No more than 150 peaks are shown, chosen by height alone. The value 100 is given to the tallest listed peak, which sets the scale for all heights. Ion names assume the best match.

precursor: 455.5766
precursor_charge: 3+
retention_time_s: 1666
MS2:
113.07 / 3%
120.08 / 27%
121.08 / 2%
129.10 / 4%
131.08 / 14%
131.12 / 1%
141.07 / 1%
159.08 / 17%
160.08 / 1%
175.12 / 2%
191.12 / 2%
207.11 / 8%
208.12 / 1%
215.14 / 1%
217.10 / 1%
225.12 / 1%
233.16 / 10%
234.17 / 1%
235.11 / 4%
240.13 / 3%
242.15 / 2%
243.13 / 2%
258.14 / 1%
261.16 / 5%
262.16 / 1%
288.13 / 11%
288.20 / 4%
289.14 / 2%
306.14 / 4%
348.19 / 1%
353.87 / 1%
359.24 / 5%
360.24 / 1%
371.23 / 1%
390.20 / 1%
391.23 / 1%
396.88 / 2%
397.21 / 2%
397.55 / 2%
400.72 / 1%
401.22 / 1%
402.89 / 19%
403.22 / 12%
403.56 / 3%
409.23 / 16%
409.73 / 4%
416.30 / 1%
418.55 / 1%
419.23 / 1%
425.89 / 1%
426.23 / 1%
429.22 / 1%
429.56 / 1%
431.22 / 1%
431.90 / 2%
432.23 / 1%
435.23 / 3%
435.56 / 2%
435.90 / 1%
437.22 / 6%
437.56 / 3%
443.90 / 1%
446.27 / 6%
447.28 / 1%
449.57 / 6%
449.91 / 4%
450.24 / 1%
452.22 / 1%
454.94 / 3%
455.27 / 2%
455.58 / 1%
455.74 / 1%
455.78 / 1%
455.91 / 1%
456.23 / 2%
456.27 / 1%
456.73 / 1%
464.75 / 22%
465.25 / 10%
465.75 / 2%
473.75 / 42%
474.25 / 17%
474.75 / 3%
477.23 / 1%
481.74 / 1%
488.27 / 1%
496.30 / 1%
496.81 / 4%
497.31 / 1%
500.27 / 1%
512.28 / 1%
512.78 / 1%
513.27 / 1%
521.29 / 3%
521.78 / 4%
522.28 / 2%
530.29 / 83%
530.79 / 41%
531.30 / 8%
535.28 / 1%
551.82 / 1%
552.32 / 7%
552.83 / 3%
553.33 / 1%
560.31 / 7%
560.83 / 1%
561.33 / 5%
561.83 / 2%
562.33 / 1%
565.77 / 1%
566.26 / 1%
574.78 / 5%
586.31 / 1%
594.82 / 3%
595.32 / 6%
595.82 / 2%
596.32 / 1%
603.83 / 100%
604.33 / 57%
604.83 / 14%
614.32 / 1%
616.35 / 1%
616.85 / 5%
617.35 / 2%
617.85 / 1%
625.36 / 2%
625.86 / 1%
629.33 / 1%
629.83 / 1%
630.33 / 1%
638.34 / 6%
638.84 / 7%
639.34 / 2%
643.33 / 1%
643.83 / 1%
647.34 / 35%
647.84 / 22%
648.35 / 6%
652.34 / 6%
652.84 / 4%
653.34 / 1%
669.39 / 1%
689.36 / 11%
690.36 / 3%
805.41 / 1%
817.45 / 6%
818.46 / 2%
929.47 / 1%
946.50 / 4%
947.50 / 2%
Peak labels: 120.08 Imm-F, 121.08 Imm-F iso1, 131.08 a2, 141.07 b2-H2O, 159.08 b2, 160.08 b2 iso1, 175.12 y1, 207.11 int SF-CO, 208.12 int SF-CO iso1, 215.14 int LE-CO, 217.10 int SF-H2O, 225.12 int LE-H2O, 233.16 int FL-CO, 234.17 int FL-CO iso1, 235.11 int SF, 240.13 int EK-H2O, 243.13 int LE, 258.14 int EK, 261.16 int FL, 262.16 int FL iso1, 288.13 b3-H2O, 288.20 y2, 289.14 b3-H2O iso1, 306.14 b3, 348.19 int SFL, 353.87 y9+++, 359.24 y3, 360.24 y3 iso1, 371.23 int LEK, 390.20 int FLE, 391.23 a4, 400.72 y7-NH3++, 401.22 y7-NH3++ iso1, 402.89 y10+++, 403.22 y10+++ iso1, 403.56 y10+++ iso2, 409.23 y7++, 409.73 y7++ iso1, 419.23 b4, 431.90 y11+++, 432.23 y11+++ iso1, 446.27 y4, 447.28 y4 iso1, 449.57 prec-H2O+++, 449.91 prec-H2O+++ iso1, 450.24 prec-H2O+++ iso2, 455.58 prec+++, 455.91 prec+++ iso1, 464.75 y8-H2O++, 465.25 y8-H2O++ iso1, 465.75 y8-H2O++ iso2, 473.75 y8++, 474.25 y8++ iso1, 474.75 y8++ iso2, 477.23 int SFLE, 500.27 int LEKE, 521.29 y9-H2O++, 521.78 y9-NH3++, 522.28 y9-NH3++ iso1, 530.29 y9++, 530.79 y9++ iso1, 531.30 y9++ iso2, 560.31 y5, 594.82 y10-H2O++, 595.32 y10-NH3++, 595.82 y10-NH3++ iso1, 596.32 y10-NH3++ iso2, 603.83 y10++, 604.33 y10++ iso1, 604.83 y10++ iso2, 638.34 y11-H2O++, 638.84 y11-H2O++ iso1, 639.34 y11-H2O++ iso2, 647.34 y11++, 647.84 y11++ iso1, 648.35 y11++ iso2, 689.36 y6, 690.36 y6 iso1, 805.41 b7, 817.45 y7, 818.46 y7 iso1, 929.47 y8-NH3, 946.50 y8, 947.50 y8 iso1
Best candidate: ASFLEKENSALR (very high)
Modified residues: none
Formula: C59H97N17O20
Monoisotopic mass: 1363.7096 Da
Precursor error: -1.2 ppm
Bonds covered: 11 of 11
Residues the ladder does not order: none

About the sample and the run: Recorded for this sample: run type: standard. Fragmented using HCD. No biological sample was used; the peptides were synthesised.